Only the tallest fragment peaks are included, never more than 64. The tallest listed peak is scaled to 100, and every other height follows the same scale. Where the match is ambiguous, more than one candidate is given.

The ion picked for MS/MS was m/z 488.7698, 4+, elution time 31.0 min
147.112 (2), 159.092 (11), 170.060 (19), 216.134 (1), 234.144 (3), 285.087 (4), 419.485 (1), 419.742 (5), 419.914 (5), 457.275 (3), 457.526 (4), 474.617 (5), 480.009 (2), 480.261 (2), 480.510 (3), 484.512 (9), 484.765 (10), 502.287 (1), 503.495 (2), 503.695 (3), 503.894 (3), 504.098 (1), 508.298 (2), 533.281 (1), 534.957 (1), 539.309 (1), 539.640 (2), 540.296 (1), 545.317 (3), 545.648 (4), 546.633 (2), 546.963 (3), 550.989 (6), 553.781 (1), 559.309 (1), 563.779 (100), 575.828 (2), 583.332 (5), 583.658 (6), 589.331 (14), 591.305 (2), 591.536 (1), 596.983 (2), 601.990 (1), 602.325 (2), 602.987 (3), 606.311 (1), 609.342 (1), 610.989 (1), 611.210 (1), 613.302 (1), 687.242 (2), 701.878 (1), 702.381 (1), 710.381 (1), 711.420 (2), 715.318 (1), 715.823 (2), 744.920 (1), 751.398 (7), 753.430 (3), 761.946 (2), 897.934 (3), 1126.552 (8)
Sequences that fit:
#1 WDQTLAARRRDVHLSK (90%)
PTMs: none
Elemental formula: C84H138N30O24
Precursor error: +0.0 ppm
Matched intensity: 23%
Precursor neutral mass: 1951.050 Da
Residues the ladder does not order: L5-L14
Peak identities: y(1) (147.11), y(2) (234.14), y(12)++ (711.42), y(12)+++ (474.62), y(13)++ (761.95), y(13)+++ (508.30), y(14)+++ (550.99), y(15)+++ (589.33), y(2)-H2O (216.13), y(13)-NH3++ (753.43), precursor-NH3++++ (484.51), W immonium (159.09), precursor-NH3++++ isotope (484.77)

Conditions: The specimen is from Homo sapiens. Recorded for this sample: strain: U2OS; treatment: untreated; time: 0 h; extract: His10-SUMO-2 conjugate purification (denaturing). Protein cleavage by trypsin. Fragmentation type: HCD.